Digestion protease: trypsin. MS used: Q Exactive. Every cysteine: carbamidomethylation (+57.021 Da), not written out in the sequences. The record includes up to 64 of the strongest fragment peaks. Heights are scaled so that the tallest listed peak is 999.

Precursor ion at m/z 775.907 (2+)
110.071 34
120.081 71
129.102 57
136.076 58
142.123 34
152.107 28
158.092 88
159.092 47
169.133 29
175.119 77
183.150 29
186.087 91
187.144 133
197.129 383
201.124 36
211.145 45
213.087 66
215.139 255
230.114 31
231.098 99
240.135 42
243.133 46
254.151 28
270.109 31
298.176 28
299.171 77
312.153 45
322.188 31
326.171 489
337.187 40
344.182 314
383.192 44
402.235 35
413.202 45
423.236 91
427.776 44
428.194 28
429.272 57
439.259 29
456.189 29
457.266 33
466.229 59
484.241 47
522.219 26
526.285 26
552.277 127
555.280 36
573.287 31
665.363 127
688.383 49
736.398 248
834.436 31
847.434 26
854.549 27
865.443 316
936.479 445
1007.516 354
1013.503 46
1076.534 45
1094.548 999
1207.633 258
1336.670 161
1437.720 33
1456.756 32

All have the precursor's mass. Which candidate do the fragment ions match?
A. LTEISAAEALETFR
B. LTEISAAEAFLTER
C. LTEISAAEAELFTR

Candidate A, LTEISAAEALETFR. b and y ions that find a matching peak: 16 for A, 13 for B and 14 for C.

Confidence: very strong
Peak identities: 175.119 = y1 | 322.188 = y2 | 423.236 = y3 | 552.277 = y4 | 665.363 = y5 | 736.398 = y6 | 865.443 = y7 | 936.479 = y8 | 1007.516 = y9 | 1094.548 = y10 | 1207.633 = y11 | 1336.670 = y12 | 1437.720 = y13 | 215.139 = b2 | 344.182 = b3 | 457.266 = b4 | 158.092 = y1-NH3 | 847.434 = y7-H2O | 1076.534 = y10-H2O | 197.129 = b2-H2O | 326.171 = b3-H2O | 439.259 = b4-H2O | 526.285 = b5-H2O | 187.144 = a2 | 429.272 = a4 | 201.124 = internal IS | 213.087 = internal TE-H2O | 230.114 = internal SAA | 231.098 = internal TE | 243.133 = internal EI | 120.081 = imm(F)